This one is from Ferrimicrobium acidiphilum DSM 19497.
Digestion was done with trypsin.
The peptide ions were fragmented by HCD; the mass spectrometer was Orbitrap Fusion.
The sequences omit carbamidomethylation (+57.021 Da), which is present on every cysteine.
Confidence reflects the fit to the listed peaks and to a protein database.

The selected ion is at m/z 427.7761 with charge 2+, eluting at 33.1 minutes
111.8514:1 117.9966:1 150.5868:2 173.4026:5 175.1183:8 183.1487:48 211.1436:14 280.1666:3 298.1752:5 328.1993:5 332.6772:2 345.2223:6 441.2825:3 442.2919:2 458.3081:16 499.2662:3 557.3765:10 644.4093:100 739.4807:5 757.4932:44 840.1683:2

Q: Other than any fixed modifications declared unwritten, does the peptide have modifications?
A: None.

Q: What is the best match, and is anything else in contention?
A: {"PLSVIGIR": "99%"}

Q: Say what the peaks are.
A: 644.4093: y6; 183.1487: a2; 757.4932: y7; 458.3081: y4; 211.1436: b2; 557.3765: y5; 175.1183: y1; 345.2223: y3; 739.4807: y7-H2O; 328.1993: y3-NH3; 298.1752: b3; 280.1666: b3-H2O; 441.2825: y4-NH3

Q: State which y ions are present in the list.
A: y1, y3, y4, y5, y6 and y7.

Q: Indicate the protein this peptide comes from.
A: Bifunctional protein PyrR (pyrR, A0A0D8FSU6), residues 38 to 45.

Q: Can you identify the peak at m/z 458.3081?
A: m/z 458.3081: y4, the last 4 residues (IGIR), charge 1+.

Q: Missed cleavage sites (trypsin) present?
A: There are none.